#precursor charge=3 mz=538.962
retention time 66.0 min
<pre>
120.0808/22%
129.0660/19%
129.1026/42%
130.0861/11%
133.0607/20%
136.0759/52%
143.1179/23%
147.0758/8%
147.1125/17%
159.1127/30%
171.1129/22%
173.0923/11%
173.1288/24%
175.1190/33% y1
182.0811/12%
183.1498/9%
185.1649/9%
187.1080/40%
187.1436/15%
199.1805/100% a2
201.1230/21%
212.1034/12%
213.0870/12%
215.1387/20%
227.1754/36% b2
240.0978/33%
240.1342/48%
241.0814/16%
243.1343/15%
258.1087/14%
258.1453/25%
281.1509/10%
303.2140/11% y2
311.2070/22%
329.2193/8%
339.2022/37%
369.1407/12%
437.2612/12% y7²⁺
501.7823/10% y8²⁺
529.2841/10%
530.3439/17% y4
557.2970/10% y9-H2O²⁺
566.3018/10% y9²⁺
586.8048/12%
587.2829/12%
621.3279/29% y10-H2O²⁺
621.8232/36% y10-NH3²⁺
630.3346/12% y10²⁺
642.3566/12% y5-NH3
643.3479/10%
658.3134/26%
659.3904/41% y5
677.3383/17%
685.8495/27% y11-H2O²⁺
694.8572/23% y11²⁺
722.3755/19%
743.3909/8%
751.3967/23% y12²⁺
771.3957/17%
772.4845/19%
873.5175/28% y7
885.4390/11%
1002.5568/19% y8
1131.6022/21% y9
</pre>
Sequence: ILEQEETIENLKR - 0.99
Formula: C69H119N19O25 | Calculated monoisotopic mass: 1613.8625 Da | Intensity explained: 37% | Cleavages seen: 10 of 12 | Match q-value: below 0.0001 | Species: Nematostella vectensis | Observed mass: 1613.864 Da | Order not shown by the fragments: T7-I8, N10-L11

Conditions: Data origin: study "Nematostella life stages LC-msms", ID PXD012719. Species of origin: Nematostella vectensis. Digestion protease: trypsin. Measured on Q Exactive (HCD).